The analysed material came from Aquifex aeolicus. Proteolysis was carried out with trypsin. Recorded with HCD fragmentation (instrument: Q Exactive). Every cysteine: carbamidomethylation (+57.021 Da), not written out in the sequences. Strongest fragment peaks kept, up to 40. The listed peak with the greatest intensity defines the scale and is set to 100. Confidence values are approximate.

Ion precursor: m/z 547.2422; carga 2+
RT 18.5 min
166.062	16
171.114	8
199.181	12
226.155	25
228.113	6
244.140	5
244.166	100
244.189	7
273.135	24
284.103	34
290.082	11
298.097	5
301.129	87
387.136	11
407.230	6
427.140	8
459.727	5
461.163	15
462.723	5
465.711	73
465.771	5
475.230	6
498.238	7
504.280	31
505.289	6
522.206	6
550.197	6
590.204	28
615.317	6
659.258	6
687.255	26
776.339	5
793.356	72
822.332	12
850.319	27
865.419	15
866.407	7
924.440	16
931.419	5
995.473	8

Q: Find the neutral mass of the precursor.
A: 1092.470 Da, from (m/z − 1.00728) × 2.

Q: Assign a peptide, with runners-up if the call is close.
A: YHCEPYPK
Probability correct: 0.99

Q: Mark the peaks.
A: y2 (244.166); y3 (407.230); y4 (504.280); y6 (793.356); y7++ (465.711); b2 (301.129); b3 (461.163); b4 (590.204); b5 (687.255); b6 (850.319); y2-H2O (226.155); y5-H2O (615.317); a2 (273.135); a5 (659.258); internal CE (290.082); internal HC (298.097); internal CEP (387.136); internal HCE (427.140); internal CEPY (550.197)

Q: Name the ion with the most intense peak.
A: m/z 244.166 represents y2, namely the last 2 residues (PK), charge 1+.

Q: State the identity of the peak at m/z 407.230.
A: The peak at m/z 407.230 is y3: the last 3 residues (YPK), charge 1+.

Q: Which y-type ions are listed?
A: y2, y3, y4, y6 and y7.

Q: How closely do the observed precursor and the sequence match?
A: Theory gives m/z 547.2422; the error is then 0.0 ppm.